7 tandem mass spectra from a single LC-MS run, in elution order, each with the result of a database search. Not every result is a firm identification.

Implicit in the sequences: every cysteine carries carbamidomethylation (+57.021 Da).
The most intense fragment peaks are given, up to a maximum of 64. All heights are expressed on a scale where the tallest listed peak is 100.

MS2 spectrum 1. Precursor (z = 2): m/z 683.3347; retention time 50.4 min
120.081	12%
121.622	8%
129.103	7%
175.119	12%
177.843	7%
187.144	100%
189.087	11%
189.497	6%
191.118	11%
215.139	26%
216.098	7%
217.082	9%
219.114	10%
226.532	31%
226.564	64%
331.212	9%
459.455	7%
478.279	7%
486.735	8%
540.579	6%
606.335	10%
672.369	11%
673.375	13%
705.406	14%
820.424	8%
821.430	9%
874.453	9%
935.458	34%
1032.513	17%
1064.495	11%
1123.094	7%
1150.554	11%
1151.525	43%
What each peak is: F immonium 120.081, y(1) 175.119, a(2) 187.144, int. SE-CO 189.087, b(2) 215.139, int. SE 217.082, y(3) 331.212, y(4) 478.279, y(5) 606.335, y(6) 705.406, y(7) 820.424, y(8) 935.458, y(9) 1064.495, y(10) 1151.525
Assignment: TLSEN[+0.9840]DVQFGVR, 98%
Modifications: deamidation on N5; Precursor error: -1.7 ppm

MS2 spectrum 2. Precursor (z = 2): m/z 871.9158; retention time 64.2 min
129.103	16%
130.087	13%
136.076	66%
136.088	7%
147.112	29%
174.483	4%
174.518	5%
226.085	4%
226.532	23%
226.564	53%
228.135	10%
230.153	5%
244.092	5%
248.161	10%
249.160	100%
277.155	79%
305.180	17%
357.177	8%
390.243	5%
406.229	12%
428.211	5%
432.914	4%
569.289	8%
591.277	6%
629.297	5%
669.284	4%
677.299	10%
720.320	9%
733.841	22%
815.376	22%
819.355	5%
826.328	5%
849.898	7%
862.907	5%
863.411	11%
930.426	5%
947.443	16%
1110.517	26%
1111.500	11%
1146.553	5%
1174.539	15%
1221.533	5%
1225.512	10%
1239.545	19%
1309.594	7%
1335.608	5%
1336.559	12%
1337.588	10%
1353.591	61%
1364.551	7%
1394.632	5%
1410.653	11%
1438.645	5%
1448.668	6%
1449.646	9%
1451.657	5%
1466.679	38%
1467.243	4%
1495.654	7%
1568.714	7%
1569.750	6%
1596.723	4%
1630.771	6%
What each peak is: y(1)-H2O 129.103, y(1)-NH3 130.087, Y immonium 136.076, y(1) 147.112, int. IN 228.135, y(2)-H2O 230.153, int. NE 244.092, y(2) 248.161, a(2) 249.160, b(2) 277.155, y(3) 305.180, int. INE 357.177, b(3) 390.243, y(4) 406.229, y(5) 569.289, y(11)^2 677.299, y(6) 720.320, y(12)^2 733.841, y(13)^2 815.376, parent-H2O^2 862.907, parent-NH3^2 863.411, y(8)-NH3 930.426, y(8) 947.443, y(9) 1110.517, b(9) 1174.539, y(10)-H2O 1221.533, y(10) 1239.545, y(11)-NH3 1336.559, b(10) 1337.588, y(11) 1353.591, a(11) 1410.653, b(11) 1438.645, y(12)-H2O 1448.668, y(12)-NH3 1449.646, y(12) 1466.679, b(12) 1495.654, a(13) 1568.714, b(13) 1596.723
Assignment: LYINEYNIEYTGTK with a sodium ion in place of a proton (+21.982 Da) (unlocalised), 90%

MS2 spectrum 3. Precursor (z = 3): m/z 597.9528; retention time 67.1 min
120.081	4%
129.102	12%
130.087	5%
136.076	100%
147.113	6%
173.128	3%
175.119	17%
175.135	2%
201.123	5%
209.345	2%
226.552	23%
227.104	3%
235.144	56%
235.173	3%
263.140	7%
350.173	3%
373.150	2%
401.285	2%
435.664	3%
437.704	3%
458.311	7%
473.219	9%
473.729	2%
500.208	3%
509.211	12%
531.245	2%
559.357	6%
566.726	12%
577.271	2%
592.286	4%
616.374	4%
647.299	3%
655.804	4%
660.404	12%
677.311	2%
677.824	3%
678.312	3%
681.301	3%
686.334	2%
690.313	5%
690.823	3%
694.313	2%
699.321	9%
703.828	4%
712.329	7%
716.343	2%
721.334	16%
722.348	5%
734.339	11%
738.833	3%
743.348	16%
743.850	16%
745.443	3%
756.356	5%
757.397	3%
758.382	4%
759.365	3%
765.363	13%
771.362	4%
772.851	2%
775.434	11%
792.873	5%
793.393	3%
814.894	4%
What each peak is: Y immonium 136.076, y(1) 175.119, a(2) 235.144, b(2) 263.140, b(3) 350.173, y(3) 401.285, y(4) 458.311, y(5) 559.357, parent-NH3^3 592.286, y(6) 660.404, y(13)^2 686.334, y(15)-H2O^2 756.356, y(15)^2 765.363, y(7) 775.434, y(16)^2 814.894
Assignment: YVSATGATLDDTTGLLR + a calcium ion in place of two protons (+37.947 Da) (site open), 90%

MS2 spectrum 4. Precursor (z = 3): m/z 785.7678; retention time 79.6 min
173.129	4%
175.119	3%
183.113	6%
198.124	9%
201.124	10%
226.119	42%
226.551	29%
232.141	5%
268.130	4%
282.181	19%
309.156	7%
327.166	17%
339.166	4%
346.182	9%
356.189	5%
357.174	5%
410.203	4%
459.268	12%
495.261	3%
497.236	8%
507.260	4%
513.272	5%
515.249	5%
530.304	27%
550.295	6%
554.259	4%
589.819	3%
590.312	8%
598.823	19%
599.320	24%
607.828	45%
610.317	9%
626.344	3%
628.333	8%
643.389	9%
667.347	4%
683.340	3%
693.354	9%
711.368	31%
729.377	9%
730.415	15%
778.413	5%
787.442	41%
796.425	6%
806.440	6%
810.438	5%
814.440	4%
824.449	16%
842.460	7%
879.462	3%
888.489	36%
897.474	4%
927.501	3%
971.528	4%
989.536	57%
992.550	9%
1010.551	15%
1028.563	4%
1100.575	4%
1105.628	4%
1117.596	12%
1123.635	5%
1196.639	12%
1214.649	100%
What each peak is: no assignments
Assignment: unidentified

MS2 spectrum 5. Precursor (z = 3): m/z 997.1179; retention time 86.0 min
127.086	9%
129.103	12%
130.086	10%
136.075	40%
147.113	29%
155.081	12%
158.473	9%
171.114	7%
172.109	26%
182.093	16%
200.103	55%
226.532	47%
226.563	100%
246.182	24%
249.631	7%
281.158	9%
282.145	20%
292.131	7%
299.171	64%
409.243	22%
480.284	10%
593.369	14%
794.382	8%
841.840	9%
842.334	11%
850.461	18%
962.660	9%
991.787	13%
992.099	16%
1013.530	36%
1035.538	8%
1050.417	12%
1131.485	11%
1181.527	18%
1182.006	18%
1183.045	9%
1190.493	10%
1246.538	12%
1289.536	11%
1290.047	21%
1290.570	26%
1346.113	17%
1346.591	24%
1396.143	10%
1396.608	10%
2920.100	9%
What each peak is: y(1)-H2O 129.103, y(1)-NH3 130.086, Y immonium 136.075, y(1) 147.113, int. AV 171.114, a(2) 172.109, b(2)-H2O 182.093, b(2) 200.103, y(2) 246.182, b(3)-H2O 281.158, b(3)-NH3 282.145, int. YQ 292.131, b(3) 299.171, y(3) 409.243, y(4) 480.284, y(5) 593.369, y(7) 850.461, y(8) 1013.530, y(21)^2 1181.527, y(23)^2 1289.536, y(23)^2 iso1 1290.047, y(24)^2 1346.113
Assignment: QAVLSETGGGDTASCDEYLYQELAYVK + a sodium ion in place of a proton (+21.982 Da) (site open), 40%

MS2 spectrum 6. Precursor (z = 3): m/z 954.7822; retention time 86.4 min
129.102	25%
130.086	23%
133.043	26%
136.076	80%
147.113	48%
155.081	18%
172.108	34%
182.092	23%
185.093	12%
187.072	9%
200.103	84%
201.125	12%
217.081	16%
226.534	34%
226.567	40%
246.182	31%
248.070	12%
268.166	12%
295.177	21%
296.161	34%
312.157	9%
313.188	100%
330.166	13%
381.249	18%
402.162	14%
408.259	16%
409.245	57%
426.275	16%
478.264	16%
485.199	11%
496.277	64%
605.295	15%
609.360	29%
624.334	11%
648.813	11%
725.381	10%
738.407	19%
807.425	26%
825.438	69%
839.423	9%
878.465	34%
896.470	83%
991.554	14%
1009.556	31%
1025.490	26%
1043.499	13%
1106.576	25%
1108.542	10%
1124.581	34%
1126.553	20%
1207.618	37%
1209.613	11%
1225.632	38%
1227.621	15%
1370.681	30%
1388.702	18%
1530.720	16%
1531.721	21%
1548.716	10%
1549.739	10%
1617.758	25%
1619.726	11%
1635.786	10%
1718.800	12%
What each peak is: no assignments
Assignment: no peptide assigned

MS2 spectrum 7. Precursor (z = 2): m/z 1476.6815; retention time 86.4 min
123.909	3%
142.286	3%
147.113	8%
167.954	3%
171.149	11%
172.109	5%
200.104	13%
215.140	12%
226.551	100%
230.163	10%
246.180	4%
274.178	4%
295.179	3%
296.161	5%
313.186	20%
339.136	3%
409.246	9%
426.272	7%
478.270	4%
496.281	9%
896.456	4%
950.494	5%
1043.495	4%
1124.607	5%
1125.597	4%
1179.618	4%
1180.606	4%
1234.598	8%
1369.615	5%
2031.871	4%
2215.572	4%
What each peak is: y(1) 147.113, a(2) 172.109, b(2) 200.104, y(2) 246.180, b(3)-H2O 295.179, b(3)-NH3 296.161, b(3) 313.186, y(3) 409.246, b(4) 426.272, b(5)-NH3 496.281, b(10)-H2O 896.456, b(11) 1043.495
Assignment: QAILSETGGGETTSCYTDLDQ[+0.9840]ELAYVK isolated at M+2, 85%
Modifications: deamidation on Q21

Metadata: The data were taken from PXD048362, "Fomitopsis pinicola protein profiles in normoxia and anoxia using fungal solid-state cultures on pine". Organism: Fomitopsis pinicola. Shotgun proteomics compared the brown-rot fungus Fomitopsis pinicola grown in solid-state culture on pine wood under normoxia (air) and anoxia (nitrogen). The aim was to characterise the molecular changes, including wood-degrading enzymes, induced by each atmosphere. Protease: trypsin. Instrument used: Orbitrap Exploris 480.